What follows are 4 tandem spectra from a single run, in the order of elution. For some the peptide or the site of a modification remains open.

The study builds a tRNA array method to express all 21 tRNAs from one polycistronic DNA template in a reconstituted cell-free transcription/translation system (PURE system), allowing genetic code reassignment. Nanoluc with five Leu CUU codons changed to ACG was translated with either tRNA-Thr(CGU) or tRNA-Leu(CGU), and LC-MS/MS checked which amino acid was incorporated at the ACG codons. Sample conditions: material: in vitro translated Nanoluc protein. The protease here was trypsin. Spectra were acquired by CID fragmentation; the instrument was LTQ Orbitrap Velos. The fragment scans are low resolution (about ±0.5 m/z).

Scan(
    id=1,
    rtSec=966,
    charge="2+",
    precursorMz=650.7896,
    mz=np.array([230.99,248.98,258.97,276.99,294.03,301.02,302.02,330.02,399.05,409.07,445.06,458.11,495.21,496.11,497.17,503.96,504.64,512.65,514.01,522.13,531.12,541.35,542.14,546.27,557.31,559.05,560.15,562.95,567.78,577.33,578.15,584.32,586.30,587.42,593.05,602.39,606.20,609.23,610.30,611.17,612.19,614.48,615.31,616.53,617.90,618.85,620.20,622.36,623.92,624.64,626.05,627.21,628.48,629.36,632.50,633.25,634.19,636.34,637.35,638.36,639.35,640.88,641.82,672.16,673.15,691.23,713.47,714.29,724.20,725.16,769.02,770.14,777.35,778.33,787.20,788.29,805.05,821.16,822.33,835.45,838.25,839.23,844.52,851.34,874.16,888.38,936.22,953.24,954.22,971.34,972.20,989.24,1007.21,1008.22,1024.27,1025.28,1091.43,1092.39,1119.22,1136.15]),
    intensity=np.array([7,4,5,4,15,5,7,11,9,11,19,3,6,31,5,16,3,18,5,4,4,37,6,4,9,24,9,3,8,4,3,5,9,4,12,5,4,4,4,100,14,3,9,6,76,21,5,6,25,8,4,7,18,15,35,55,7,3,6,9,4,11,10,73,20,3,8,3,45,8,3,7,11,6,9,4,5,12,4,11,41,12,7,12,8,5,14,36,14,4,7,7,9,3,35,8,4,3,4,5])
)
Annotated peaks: y2 +FK 294.03, y3 +D 409.07, y4 +S 496.11, y5 +D 611.17, y6 +L 724.20, y7 +N 838.25, y8 +D 953.24, y9 +A 1024.27, y9 2+ 512.65, y10 2+ +F 586.30, b9 1007.21, y8-NH3 936.22, b2-H2O 258.97, b3-H2O 330.02, b4-H2O 445.06, b5-H2O 559.05, b6-H2O 672.16, b7-H2O 787.20, b8-H2O 874.16, b9-H2O 989.24, a2 248.98, y4 13C 497.17, b5-H2O 13C 560.15, y5 13C 612.19, y6 13C 725.16, y7 13C 839.23, y8 13C 954.22, b9 13C 1008.22, y9 13C 1025.28
ID: EFADNLDSDFK [almost certain]
Modifications: none; Formula: C57H81N13O22; Error: +2.1 ppm; Measured neutral mass: 1299.565 Da

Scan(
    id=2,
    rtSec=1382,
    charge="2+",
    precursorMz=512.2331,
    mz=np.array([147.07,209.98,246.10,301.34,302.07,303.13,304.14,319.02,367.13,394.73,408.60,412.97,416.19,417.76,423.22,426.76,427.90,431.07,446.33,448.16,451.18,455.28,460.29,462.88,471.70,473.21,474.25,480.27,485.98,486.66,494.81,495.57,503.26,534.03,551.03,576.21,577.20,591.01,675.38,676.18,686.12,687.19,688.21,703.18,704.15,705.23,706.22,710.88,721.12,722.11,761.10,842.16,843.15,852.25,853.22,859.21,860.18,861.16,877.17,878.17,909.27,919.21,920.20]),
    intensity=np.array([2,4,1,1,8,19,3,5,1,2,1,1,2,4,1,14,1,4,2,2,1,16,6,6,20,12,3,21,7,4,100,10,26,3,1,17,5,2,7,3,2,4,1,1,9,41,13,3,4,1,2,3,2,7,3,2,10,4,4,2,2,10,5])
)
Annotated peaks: y2 +VK 246.10, y3 +G 303.13, y4 +I 416.19, y5 +G 473.21, y6 +C 576.21, y7 +E 705.23, y8 +M[+15.9949] 852.25, y8 2+ 426.76, y9 2+ +G 455.28, b3 +NGM[+15.9949] 319.02, b4 +E 448.16, b5 +C 551.03, b7 +GI 721.12, b9 +GV 877.17, y7-H2O 687.19, b3-NH3 302.07, b4-NH3 431.07, b5-NH3 534.03, b7-H2O 703.18, b7-NH3 704.15, b9-NH3 860.18, precursor-H2O 2+ 503.26, y5 13C 474.25, y6 13C 577.20, y7 13C 706.22, b7 13C 722.11, y8 13C 853.22, b9-NH3 13C 861.16, b9 13C 878.17
ID: NGM[+15.9949]ECGIGVK [almost certain]
Modifications: oxidation on M3; Formula: C40H70N12O15S2; Error: -0.8 ppm; Measured neutral mass: 1022.452 Da

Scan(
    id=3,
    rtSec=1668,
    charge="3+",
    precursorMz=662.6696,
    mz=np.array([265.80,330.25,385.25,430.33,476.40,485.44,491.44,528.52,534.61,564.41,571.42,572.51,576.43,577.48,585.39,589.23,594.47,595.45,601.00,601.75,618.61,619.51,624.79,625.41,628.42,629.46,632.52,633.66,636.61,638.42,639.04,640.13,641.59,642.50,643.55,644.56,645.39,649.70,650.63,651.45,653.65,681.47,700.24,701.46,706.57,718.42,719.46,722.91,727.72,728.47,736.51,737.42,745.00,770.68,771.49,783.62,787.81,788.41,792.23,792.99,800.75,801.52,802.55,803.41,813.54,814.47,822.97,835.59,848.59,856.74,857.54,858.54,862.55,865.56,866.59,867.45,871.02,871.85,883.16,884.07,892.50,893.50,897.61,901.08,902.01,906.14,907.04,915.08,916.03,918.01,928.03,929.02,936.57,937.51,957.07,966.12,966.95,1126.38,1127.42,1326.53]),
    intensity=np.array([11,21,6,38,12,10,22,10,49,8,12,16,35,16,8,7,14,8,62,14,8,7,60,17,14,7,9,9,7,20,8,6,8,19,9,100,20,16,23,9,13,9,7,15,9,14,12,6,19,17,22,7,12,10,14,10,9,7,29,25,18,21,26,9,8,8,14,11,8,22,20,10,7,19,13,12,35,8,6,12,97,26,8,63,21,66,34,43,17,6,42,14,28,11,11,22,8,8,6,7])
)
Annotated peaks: no ion series assigned
ID: unassigned
Measured neutral mass: 1984.987 Da

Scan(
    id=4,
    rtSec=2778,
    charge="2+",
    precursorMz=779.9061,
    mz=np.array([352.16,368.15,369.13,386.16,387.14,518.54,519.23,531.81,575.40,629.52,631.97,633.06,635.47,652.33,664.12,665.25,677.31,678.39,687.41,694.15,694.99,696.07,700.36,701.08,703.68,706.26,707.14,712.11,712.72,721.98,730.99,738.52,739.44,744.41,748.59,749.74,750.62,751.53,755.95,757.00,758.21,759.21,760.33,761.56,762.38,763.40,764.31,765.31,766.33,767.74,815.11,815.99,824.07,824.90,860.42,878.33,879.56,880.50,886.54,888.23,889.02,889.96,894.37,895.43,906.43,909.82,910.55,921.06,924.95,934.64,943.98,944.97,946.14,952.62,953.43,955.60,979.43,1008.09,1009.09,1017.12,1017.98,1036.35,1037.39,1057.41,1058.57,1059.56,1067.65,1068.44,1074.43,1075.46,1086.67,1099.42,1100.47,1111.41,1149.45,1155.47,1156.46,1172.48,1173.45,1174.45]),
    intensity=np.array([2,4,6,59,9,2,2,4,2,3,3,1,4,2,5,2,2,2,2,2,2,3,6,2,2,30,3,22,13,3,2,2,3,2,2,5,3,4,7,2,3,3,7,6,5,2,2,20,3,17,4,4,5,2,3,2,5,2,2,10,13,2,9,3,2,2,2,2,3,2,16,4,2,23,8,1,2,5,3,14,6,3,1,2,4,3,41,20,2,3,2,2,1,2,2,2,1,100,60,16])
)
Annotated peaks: no ion series assigned
ID: no reliable match
Measured neutral mass: 1557.798 Da